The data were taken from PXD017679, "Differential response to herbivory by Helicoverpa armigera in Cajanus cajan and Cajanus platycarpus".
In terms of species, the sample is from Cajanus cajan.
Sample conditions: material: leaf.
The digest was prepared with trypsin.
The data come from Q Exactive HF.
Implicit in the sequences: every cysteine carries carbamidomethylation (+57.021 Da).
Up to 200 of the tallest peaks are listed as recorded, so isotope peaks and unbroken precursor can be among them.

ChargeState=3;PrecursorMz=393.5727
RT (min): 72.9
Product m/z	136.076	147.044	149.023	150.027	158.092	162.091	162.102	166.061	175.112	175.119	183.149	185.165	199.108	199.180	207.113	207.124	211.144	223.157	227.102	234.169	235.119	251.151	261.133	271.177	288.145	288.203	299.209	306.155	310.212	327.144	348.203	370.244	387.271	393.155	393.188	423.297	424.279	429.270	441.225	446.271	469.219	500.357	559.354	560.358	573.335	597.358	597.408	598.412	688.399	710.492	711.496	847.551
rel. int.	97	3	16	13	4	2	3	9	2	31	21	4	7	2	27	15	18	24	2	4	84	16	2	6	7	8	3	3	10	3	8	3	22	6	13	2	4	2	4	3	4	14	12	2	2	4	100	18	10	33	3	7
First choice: YAPHLPIVLR (85%) or YAPHLPLVLR (10%)
Mods: none
Formula: C57H91N15O12
Bond coverage: 7 of 9
Residues the ladder does not order: Y1-P3
Interpreted peaks (top candidate):
m/z 136.076: imm. Y
m/z 158.092: y(1)-17
m/z 175.119: y(1)
m/z 183.149: internal LP-28
m/z 207.113: a(2)
m/z 207.124: internal PH-28
m/z 211.144: internal LP
m/z 223.157: internal HL-28
m/z 235.119: internal PH
m/z 251.151: internal HL
m/z 271.177: y(2)-17
m/z 288.203: y(2)
m/z 299.209: y(5)(2+)
m/z 306.155: internal APH
m/z 310.212: internal PIV
m/z 348.203: internal PHL
m/z 370.244: y(3)-17
m/z 387.271: y(3)
m/z 423.297: internal LPIV
m/z 424.279: y(7)(2+)
m/z 441.225: a(4)
m/z 469.219: b(4)
m/z 500.357: y(4)
m/z 597.408: y(5)
m/z 598.412: y(5) 13C
m/z 710.492: y(6)
m/z 711.496: y(6) 13C
m/z 847.551: y(7)